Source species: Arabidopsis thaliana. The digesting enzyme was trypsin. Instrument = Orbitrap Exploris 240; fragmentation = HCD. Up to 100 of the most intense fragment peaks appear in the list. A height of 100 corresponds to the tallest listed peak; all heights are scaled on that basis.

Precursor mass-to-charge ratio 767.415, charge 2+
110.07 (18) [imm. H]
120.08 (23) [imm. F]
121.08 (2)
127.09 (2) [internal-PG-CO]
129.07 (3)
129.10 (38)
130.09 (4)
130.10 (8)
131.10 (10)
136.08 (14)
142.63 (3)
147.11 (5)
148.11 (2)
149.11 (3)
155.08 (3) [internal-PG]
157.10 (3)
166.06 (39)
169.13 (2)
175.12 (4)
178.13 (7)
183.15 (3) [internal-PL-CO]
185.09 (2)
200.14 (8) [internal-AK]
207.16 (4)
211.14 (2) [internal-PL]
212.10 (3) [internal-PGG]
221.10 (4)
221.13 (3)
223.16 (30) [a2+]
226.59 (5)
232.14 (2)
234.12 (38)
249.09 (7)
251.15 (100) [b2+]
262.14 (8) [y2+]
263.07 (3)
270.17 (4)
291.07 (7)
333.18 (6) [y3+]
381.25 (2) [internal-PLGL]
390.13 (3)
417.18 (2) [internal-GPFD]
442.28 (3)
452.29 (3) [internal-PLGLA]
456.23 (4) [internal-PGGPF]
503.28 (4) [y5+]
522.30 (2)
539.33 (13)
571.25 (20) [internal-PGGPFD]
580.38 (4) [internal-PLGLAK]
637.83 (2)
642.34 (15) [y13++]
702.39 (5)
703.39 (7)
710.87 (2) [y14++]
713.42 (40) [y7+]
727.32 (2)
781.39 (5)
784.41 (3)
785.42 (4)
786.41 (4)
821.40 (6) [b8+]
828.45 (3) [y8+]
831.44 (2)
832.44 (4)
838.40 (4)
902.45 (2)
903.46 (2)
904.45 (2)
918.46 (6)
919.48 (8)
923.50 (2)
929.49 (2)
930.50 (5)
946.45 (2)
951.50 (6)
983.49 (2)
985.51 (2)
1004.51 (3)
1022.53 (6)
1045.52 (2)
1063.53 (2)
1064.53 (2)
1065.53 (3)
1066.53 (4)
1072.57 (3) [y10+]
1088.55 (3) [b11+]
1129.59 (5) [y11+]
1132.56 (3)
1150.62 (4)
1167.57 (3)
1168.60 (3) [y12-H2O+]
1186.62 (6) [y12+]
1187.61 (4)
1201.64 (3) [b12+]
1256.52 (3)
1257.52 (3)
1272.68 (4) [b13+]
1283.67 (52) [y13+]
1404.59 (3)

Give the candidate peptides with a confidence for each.
LHPGGPFDPLGLAKD (confident)

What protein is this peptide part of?
Chlorophyll a-b binding protein CP26, chloroplastic (LHCB5, Q9XF89), residues 200 to 214 (shared; other genes: 2).

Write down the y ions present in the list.
y2, y3, y5, y7, y8, y10, y11, y12, y13 and y14.

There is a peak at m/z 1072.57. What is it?
It is y10+ at m/z 1072.57: the last 10 residues (PFDPLGLAKD), charge 1+.

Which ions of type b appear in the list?
b2, b8, b11, b12 and b13.